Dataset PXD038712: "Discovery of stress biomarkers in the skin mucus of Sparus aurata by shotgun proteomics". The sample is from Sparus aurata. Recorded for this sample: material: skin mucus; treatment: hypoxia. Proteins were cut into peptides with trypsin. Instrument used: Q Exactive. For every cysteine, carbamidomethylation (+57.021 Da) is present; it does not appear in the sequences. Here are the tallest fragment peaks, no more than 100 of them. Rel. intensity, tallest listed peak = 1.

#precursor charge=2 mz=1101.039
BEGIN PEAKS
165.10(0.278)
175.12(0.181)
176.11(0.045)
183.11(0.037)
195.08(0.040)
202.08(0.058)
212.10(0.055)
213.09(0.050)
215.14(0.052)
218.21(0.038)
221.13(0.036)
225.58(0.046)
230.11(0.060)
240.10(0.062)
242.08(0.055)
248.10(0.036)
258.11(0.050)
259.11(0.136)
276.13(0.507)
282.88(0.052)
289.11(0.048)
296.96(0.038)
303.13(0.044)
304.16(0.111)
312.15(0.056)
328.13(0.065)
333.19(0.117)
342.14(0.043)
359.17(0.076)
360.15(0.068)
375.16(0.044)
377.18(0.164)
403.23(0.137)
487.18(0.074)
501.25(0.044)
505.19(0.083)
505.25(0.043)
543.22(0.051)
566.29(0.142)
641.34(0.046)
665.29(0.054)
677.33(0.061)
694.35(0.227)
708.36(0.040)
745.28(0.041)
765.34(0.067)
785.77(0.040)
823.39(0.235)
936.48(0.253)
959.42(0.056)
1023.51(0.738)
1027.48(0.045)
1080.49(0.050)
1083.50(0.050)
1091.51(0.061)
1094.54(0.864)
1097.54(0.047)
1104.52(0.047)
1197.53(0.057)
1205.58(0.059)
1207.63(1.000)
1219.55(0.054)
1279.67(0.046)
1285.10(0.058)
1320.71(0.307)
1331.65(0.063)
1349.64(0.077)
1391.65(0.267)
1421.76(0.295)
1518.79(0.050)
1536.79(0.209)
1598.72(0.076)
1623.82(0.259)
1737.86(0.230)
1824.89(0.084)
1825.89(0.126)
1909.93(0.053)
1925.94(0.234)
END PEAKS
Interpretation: FQTSNSDTILASLEQYVER 0.99
Residues whose order the peaks leave open: F1-Q2
Matched peaks: y1 = 175.12 | internal SN = 202.08 | internal QT-H2O = 212.10 | internal TI = 215.14 | internal QT = 230.11 | internal EQ-H2O = 240.10 | internal EQ = 258.11 | b2-NH3 = 259.11 | b2 = 276.13 | internal SNS = 289.11 | internal TSN = 303.13 | y2 = 304.16 | b3-H2O = 359.17 | b3-NH3 = 360.15 | b3 = 377.18 | y3 = 403.23 | y4 = 566.29 | b6 = 665.29 | y5-NH3 = 677.33 | y5 = 694.35 | y6 = 823.39 | y7 = 936.48 | y8 = 1023.51 | y9 = 1094.54 | y10 = 1207.63 | y11 = 1320.71 | y12 = 1421.76 | y13 = 1536.79 | y14 = 1623.82 | y15 = 1737.86 | y16 = 1824.89 | y16+i = 1825.89 | y17 = 1925.94